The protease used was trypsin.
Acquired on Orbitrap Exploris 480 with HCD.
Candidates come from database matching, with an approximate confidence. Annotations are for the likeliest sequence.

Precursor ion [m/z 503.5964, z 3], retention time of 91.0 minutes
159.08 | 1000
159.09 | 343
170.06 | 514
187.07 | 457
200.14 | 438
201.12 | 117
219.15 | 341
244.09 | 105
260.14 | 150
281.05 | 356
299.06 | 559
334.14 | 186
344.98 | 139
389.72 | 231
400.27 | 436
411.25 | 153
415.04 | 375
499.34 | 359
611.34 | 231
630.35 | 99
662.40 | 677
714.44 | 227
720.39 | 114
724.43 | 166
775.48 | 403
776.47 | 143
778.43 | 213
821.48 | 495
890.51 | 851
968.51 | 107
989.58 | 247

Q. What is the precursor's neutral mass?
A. 1507.767 Da, found by subtracting 1.00728 from the m/z and multiplying the difference by 3.

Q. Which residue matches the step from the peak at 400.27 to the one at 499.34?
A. The match is valine (V): gap 99.07, residue mass 99.07.

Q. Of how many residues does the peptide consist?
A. Length: 13 residues.

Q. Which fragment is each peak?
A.
y3 +PRK	400.27
y4 +V	499.34
y5 +Y	662.40
y6 +L	775.48
y7 +D	890.51
y8 +V	989.58
b2 +DA	187.07
b3 +G	244.09
a2	159.08
internal GEF	334.14

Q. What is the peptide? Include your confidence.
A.
  DAGEFVDLYVPRK (99%)

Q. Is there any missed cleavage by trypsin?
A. 1 missed: after R12.